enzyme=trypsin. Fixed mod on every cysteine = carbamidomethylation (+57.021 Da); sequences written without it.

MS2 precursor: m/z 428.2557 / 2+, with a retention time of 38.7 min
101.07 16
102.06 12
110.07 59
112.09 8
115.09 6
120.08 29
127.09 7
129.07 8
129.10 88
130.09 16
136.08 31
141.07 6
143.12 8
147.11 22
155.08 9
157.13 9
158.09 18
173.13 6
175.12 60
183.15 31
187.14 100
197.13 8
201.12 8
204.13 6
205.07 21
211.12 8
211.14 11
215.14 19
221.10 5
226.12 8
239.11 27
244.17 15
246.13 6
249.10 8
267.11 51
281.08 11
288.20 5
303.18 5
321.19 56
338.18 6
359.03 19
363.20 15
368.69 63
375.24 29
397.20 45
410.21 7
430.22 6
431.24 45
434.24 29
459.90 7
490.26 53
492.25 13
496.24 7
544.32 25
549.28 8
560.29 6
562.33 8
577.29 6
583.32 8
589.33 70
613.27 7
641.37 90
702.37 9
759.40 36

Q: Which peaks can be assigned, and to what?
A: {"101.07": "Imm-Q", "112.09": "Imm-R-NH3", "158.09": "y1-NH3", "175.12": "y1", "187.14": "a2", "197.13": "b2-H2O", "215.14": "b2", "303.18": "y2", "321.19": "y5^2", "431.24": "y3", "544.32": "y4", "641.37": "y5"}

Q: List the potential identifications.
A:
1. TIPIQQR (98%)

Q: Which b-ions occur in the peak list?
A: b2.

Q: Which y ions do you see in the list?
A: y1, y2, y3, y4 and y5.